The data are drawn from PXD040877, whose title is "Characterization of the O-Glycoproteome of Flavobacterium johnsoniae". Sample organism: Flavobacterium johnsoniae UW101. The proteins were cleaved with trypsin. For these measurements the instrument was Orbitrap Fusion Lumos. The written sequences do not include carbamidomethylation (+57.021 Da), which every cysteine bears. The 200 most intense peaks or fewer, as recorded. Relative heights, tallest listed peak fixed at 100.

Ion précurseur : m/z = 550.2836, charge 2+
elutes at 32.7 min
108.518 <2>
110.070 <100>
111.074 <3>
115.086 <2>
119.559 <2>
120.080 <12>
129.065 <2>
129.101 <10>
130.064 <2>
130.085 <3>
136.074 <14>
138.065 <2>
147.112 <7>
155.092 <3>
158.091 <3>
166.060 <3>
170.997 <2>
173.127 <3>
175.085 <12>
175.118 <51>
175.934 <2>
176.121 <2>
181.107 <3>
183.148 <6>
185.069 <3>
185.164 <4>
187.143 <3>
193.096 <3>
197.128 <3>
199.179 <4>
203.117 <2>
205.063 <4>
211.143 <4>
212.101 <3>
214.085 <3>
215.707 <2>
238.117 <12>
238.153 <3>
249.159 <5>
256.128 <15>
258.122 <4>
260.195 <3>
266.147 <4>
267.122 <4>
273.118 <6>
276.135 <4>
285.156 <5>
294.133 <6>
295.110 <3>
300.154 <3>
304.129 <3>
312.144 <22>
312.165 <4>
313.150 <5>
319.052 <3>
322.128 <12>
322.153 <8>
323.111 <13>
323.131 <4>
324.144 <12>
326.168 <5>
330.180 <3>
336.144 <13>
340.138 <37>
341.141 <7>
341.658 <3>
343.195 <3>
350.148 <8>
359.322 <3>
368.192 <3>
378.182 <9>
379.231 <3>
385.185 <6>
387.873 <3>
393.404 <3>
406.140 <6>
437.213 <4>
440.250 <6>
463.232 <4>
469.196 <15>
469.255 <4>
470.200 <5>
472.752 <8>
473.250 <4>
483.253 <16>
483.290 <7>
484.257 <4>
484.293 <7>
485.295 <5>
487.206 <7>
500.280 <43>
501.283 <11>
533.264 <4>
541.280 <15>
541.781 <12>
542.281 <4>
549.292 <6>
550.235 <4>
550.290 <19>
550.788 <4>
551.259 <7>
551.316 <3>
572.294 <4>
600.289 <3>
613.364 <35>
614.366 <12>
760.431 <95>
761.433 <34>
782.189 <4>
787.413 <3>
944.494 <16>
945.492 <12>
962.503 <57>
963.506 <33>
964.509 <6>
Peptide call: HW[Oxidation]FLPLDR
Probability: 90%
PTMs: oxidation on W2
Elemental formula: C53H74N14O12
Mass error: -7.6 ppm
Intensity explained: 68%
Cleavages seen: 5 of 7
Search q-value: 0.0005
From protein: Methionine--tRNA ligase (metG, A5FLM7)
Residues: 191-198
Organism: Flavobacterium johnsoniae
Observed mass: 1098.553 Da
Order taken from the database: P5-D7
Labelled peaks: 110.070 -> Imm-H, 111.074 -> Imm-H+i, 120.080 -> Imm-F, 158.091 -> y(1)-NH3, 175.118 -> y(1), 176.121 -> y(1)+i, 183.148 -> internal-LP-CO, 211.143 -> internal-LP, 273.118 -> y(2)-NH3, 312.144 -> a(2), 313.150 -> a(2)+i, 322.128 -> b(2)-H2O, 322.153 -> internal-W[Oxidation]F-CO, 323.131 -> b(2)-H2O+i, 326.168 -> internal-PLD, 340.138 -> b(2), 341.141 -> b(2)+i, 350.148 -> internal-W[Oxidation]F, 463.232 -> b(7)^2, 469.196 -> b(3)-H2O, 470.200 -> b(3)-H2O+i, 472.752 -> y(7)-H2O^2, 473.250 -> y(7)-H2O^2+i, 483.253 -> y(4)-NH3, 484.257 -> y(4)-NH3+i, 487.206 -> b(3), 500.280 -> y(4), 501.283 -> y(4)+i, 541.280 -> parent-H2O^2, 541.781 -> parent-H2O^2+i, 542.281 -> parent-H2O^2+2i, 572.294 -> a(4), 600.289 -> b(4), 613.364 -> y(5), 614.366 -> y(5)+i, 760.431 -> y(6), 761.433 -> y(6)+i, 944.494 -> y(7)-H2O, 945.492 -> y(7)-H2O+i, 962.503 -> y(7), 963.506 -> y(7)+i, 964.509 -> y(7)+2i